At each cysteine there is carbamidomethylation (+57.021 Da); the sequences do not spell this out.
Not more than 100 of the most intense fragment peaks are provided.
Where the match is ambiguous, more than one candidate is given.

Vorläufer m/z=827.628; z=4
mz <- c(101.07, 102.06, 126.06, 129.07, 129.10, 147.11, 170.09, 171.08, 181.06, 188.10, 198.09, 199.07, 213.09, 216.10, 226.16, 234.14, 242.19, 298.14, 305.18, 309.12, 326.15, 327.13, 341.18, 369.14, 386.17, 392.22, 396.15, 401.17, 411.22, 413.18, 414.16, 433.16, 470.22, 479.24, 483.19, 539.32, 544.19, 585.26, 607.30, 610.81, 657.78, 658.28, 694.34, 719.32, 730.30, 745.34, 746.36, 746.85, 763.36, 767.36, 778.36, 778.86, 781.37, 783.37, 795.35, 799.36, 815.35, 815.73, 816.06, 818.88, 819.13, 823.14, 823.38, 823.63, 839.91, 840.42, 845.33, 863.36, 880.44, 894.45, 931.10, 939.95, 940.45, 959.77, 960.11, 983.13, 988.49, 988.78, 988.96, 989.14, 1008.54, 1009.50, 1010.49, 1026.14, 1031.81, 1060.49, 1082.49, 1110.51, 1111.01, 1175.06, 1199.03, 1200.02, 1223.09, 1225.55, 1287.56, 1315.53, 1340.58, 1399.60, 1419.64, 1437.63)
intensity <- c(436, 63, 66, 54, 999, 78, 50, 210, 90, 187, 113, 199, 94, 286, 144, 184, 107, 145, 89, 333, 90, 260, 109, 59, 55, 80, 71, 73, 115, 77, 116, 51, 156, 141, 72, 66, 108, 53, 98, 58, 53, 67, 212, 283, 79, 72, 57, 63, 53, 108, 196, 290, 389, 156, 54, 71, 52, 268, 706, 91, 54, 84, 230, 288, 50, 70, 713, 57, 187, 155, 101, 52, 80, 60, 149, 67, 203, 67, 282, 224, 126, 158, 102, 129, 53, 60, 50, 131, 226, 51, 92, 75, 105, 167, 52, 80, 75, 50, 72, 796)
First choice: QSQSSTEDPKDEPAELKPDSEDLSSQSSASK
Estimated confidence: 99%
Modified residues: none
Protein match: E3 ubiquitin-protein ligase BRE1A (RNF20, Q5VTR2)
Residues: 521-551
Organism: Homo sapiens
Residues whose order the peaks leave open: S5-D8, P9-K10, D11-E12, A14-E15, S20-D22
Marked peaks:
147.11 y1
234.14 y2
305.18 y3
392.22 y4
479.24 y5
607.30 y6
694.34 y7
781.37 y8
894.45 y9
1225.55 y12
1340.58 y13
1437.63 y14
719.32 y14 2+
783.37 y15 2+
839.91 y16 2+
939.95 y18 2+
988.49 y19 2+
1110.51 y21 2+
1223.09 y23 2+
815.73 y23 3+
959.77 y27 3+
988.78 y28 3+
1060.49 y30 3+
216.10 b2
815.35 b15 2+
129.10 y1-H2O
763.36 y8-H2O
1419.64 y14-H2O
198.09 b2-H2O
199.07 b2-NH3
326.15 b3-H2O
327.13 b3-NH3
413.18 b4-H2O
414.16 b4-NH3
730.30 b7-H2O
845.33 b8-H2O
1315.53 b12-NH3
657.78 b12-H2O 2+
1199.03 b22-NH3 2+
101.07 a1
188.10 a2
823.38 precursor-NH3 4+
213.09 internal DP
226.16 internal PK
242.19 internal LK
298.14 internal EPA
341.18 internal DPK
411.22 internal PAEL
433.16 internal STED
470.22 internal EDPK
539.32 internal PAELK
544.19 internal PDSED
102.06 imm(E)
658.28 b12-H2O 2+ 13C
816.06 y23 3+ 13C
823.63 precursor-NH3 4+ 13C
840.42 y16 2+ 13C
940.45 y18 2+ 13C
960.11 y27 3+ 13C
1111.01 y21 2+ 13C

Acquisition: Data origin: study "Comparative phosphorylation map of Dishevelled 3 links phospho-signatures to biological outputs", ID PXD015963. Taxon: Homo sapiens. The sample: strain: HEK293T; material: cells, anti-FLAG immunoprecipitate (DVL3 gel band); genotype: FLAG-DVL3 overexpression; treatment: CK2α co-expression; extract: TiO2 phosphopeptide enrichment. Enzymatic digestion was performed using trypsin. Spectra were recorded on LTQ Orbitrap Elite using HCD fragmentation.